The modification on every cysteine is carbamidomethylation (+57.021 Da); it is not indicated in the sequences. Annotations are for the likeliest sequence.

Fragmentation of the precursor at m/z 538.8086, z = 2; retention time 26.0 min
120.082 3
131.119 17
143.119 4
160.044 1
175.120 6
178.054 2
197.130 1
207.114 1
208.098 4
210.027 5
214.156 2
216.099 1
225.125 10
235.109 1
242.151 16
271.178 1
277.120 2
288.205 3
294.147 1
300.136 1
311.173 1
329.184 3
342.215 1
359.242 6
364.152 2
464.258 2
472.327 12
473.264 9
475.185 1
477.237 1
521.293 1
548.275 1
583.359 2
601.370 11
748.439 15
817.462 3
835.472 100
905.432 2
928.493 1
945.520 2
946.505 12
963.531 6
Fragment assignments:
ion	m/z
y_7+	835.472
b_2+	242.151
y_6+	748.439
y_8-NH3+	946.505
y_4+	472.327
y_5+	601.370
b_2-NH3+	225.125
y_8-H2O++	473.264
y_3+	359.242
y_8+	963.531
y_1+	175.120
y_7-H2O+	817.462
b_3+	329.184
y_2+	288.205
imm(F)	120.082
int. SFE	364.152
int. FE	277.120
a_2+	214.156
y_8-H2O+	945.520
y_5-H2O+	583.359
b_3-H2O+	311.173
int. SF-CO	207.114
y_2-NH3+	271.178
int. SF	235.109
int. QS	216.099
y_3-NH3+	342.215
int. SFEL	477.237
Rank 1: LQSFELALR
Certainty: high, 99%
Molecular formula: C49H81N13O14
Error: +0.0 ppm
Matched intensity: 84%
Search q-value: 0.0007
From protein: Pyruvoyl-dependent arginine decarboxylase AaxB (speA, Q1PZS9)
Species: Kuenenia stuttgartiensis
Neutral mass: 1075.603 Da

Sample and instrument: Species of origin: Candidatus Kuenenia stuttgartensis. Recorded for this sample: run type: fraction series; strain: CSTR1; material: cell extract; extract: size exclusion fraction F4 (0.5 mL); fraction: F4. The sample was digested using trypsin. Fragmentation by HCD; spectra measured on Orbitrap Fusion.